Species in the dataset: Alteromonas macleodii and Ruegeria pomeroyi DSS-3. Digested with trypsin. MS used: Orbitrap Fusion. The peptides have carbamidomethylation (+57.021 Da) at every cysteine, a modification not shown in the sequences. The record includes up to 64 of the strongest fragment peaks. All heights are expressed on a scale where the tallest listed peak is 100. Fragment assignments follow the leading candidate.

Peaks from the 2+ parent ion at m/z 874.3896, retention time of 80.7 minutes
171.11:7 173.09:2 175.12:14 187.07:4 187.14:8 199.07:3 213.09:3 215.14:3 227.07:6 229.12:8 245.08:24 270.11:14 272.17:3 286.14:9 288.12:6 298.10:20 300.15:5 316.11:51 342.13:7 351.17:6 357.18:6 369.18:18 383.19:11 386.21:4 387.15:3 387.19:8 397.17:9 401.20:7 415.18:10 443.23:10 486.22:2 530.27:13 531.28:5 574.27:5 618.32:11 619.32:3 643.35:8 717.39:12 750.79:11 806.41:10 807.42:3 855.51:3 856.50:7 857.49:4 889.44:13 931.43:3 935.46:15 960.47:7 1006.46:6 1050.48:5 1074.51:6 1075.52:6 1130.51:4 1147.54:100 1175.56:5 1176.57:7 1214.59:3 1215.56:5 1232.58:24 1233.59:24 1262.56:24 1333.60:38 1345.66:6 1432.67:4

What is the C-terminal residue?
R (arginine).

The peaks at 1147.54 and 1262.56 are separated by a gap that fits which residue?
Gap of 115.02 observed, consistent with residue mass 115.03 for aspartate (D).

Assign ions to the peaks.
175.12 is y1 +R, 386.21 is y3 +PN, 443.23 is y4 +G, 530.27 is y5 +S, 643.35 is y6 +L, 806.41 is y7 +Y, 935.46 is y8 +E, 1050.48 is y9 +D, 1147.54 is y10 +P, 574.27 is y10++, 1262.56 is y11 +D, 1333.60 is y12 +A, 1432.67 is y13 +V, 245.08 is b2 +ED, 316.11 is b3 +A, 415.18 is b4 +V, 486.22 is b5 +A, 1130.51 is y10-NH3, 227.07 is b2-H2O, 298.10 is b3-H2O, 397.17 is b4-H2O, 288.12 is a3, 387.19 is a4, 171.11 is internal-AV, 187.07 is internal-DA, 213.09 is internal-DP, 286.14 is internal-DAV, 342.13 is internal-PDE, 357.18 is internal-DAVA, 383.19 is internal-VADP

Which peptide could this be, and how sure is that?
{"EDAVADPDEYLSGPNR": 0.99}
Further peaks fit a co-eluting peptide: LDATLGTNAGDVGGTLDR, 2+, precursor 873.44. Ions: 229.12 is b2, 300.15 is b3, 401.20 is b4, 618.32 is y6, 717.39 is y7, 889.44 is y9, 960.47 is y10, 1074.51 is y11, 1175.56 is y12, 1232.58 is y13, 1345.66 is y14